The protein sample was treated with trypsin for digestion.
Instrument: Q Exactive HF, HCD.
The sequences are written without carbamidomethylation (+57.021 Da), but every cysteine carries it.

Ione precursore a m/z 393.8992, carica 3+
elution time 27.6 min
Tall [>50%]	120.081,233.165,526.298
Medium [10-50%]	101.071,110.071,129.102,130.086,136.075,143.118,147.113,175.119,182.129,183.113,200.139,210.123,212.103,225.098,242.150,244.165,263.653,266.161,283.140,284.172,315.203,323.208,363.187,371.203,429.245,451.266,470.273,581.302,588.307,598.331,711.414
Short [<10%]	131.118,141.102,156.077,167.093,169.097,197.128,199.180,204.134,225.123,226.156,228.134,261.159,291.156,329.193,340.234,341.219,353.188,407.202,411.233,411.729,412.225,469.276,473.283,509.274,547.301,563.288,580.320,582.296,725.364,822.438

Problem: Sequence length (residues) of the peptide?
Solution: The peptide is 10 residues long.

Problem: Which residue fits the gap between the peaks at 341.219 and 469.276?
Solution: Gap 128.057: glutamine (Q), residue mass 128.059.

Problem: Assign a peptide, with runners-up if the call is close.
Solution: QVLQLQVSHK - firm

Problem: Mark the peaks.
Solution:
ion	m/z
a1	101.071
imm. H	110.071
y1-H2O	129.102
y1-NH3	130.086
y1	147.113
a2	200.139
b2-H2O	210.123
b2	228.134
y2-H2O	266.161
y2	284.172
y5-NH3++	291.156
b3-H2O	323.208
b3	341.219
y3	371.203
y7-H2O++	411.233
y7-NH3++	411.729
b4-H2O	451.266
b4	469.276
y4	470.273
y5-H2O	580.320
y5-NH3	581.302
y5	598.331
y6	711.414

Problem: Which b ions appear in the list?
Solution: b2, b3 and b4.